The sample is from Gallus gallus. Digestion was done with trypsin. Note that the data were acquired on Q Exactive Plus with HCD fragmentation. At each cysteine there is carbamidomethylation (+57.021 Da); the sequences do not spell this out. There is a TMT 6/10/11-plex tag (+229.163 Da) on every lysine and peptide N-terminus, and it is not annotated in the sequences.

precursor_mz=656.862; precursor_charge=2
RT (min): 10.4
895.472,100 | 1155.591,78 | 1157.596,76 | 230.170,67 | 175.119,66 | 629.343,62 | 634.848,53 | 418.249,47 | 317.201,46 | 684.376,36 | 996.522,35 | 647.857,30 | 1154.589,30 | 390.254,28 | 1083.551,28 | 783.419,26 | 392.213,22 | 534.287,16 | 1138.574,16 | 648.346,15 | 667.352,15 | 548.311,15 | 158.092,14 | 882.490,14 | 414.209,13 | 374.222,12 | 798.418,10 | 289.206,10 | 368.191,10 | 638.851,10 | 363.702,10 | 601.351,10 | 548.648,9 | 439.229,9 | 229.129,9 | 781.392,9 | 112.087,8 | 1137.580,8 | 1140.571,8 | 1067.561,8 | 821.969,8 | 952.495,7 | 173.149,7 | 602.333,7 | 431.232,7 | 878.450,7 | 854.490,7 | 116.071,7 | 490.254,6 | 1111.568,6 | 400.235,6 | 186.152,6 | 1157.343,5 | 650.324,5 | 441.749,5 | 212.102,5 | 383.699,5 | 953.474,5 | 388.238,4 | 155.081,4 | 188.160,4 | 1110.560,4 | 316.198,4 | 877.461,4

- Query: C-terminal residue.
  Arginine [R].

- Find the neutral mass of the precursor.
  It is 1311.709 Da, since (m/z − 1.00728) × 2 gives that value.

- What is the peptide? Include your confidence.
  STPNPGVNAAR - 99%

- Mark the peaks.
  imm(R-NH3) (112.09), int(PG) (155.08), y(1)-NH3 (158.09), y(1) (175.12), int(PN) (212.10), y(2)-NH3 (229.13), cleaved tag (230.17), a(1) (289.21), b(1) (317.20), int(NPGV) (368.19), a(2) (390.25), b(2)-H2O (400.24), y(4)-NH3 (414.21), b(2) (418.25), y(4) (431.23), int(PGVNA) (439.23), y(10)-NH3++ (490.25), a(4) (601.35), b(4) (629.34), parent-H2O++ (647.86), parent-NH3++ (648.35), y(7)-NH3 (667.35), y(7) (684.38), y(8)-NH3 (781.39), b(6) (783.42), y(8) (798.42), a(7) (854.49), y(9)-NH3 (878.45), b(7) (882.49), y(9) (895.47), b(8) (996.52), b(9) (1067.56)

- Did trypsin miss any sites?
  It has none.

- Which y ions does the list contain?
  y1, y4, y7, y8 and y9.

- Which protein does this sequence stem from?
  Serpin family F member 1 (SERPINF1, A0A8V1AK00), residues 401 to 411.

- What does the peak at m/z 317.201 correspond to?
  Peak m/z 317.201 -> b(1): the first residue (S), charge 1+.